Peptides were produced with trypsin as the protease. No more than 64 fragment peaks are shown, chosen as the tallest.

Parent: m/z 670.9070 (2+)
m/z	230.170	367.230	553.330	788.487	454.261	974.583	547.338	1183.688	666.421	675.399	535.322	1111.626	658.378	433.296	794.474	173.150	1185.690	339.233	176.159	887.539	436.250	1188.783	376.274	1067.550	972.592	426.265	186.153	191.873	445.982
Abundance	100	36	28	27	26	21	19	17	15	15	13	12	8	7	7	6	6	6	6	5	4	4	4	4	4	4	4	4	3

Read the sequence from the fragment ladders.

The precursor appears at m/z 670.9070 with charge 2+; its neutral mass is 1339.799 Da.

y series | from C-terminus | start H2O + H+ (19.018):
y1 376.274: +357.256 = K(+229.16)
y2 433.296: +57.022 = G
y3 547.338: +114.042 = N
y4 675.399: +128.061 = Q
y5 788.487: +113.088 = L/I
y6 887.539: +99.052 = V
y7 974.583: +87.044 = S
From the last y ion up to MH+: 366.22 = H with the terminal +229.16

From the N-terminus, the b series, with one proton (1.007) as its origin:
b1 367.230: +366.223 = H with the terminal +229.16
b2 454.261: +87.031 = S
b3 553.330: +99.069 = V
b4 666.421: +113.091 = L/I
b5 794.474: +128.053 = Q
From the end of the b ladder to the whole peptide (MH+, less water): 528.32 = a gap, not read here

The matching peptide is [TMT6plex]-HSVIQNGK[TMT6plex]; 1339.798 Da is its calculated mass. The mass differences alone cannot distinguish L from I.

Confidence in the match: 99%
What each peak is:
tag ion: 230.170
b1: 367.230
b3: 553.330
y5: 788.487
b2: 454.261
y7: 974.583
y3: 547.338
b4: 666.421
y4: 675.399
b3-H2O: 535.322
y4-NH3: 658.378
y2: 433.296
b5: 794.474
a1: 339.233
y6: 887.539
b2-H2O: 436.250
y1: 376.274
a2: 426.265